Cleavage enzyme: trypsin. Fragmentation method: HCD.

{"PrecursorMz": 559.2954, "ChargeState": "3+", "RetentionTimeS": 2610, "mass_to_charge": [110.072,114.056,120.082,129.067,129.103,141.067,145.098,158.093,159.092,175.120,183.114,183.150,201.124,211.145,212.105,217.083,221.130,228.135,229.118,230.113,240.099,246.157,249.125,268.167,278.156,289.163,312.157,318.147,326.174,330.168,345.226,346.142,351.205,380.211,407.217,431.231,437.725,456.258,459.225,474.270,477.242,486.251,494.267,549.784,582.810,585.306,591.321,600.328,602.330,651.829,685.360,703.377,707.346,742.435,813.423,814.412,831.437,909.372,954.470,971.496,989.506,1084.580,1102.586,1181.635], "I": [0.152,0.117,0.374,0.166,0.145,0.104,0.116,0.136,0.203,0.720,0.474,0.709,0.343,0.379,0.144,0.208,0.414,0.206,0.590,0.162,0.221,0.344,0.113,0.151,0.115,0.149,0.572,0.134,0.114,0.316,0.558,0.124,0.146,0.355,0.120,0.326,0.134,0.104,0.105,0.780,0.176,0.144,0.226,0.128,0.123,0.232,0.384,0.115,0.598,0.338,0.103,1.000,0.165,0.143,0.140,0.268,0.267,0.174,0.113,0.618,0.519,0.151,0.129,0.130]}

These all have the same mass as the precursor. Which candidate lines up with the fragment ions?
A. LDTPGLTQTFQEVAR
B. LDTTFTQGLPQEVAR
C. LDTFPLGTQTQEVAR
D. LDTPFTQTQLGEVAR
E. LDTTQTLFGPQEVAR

The answer is C.

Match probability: 99%
Peak labels:
120.082 → F immonium
158.093 → y(1)-NH3
175.120 → y(1)
183.150 → internal PL-CO
201.124 → a(2)
211.145 → internal PL
212.105 → internal TQ-H2O
217.083 → internal DT
221.130 → internal TF-CO
229.118 → b(2)
230.113 → internal TQ
246.157 → y(2)
249.125 → internal TF
268.167 → internal PLG
312.157 → b(3)-H2O
330.168 → b(3)
345.226 → y(3)
407.217 → y(7)-H2O++
456.258 → y(4)-H2O
459.225 → b(4)-H2O
474.270 → y(4)
477.242 → b(4)
486.251 → y(9)-H2O++
585.306 → y(5)-NH3
591.321 → y(11)-H2O++
600.328 → y(11)++
602.330 → y(5)
685.360 → y(6)-H2O
703.377 → y(6)
813.423 → y(7)-H2O
814.412 → y(7)-NH3
831.437 → y(7)
971.496 → y(9)-H2O
989.506 → y(9)
1084.580 → y(10)-H2O
1102.586 → y(10)
1181.635 → y(11)-H2O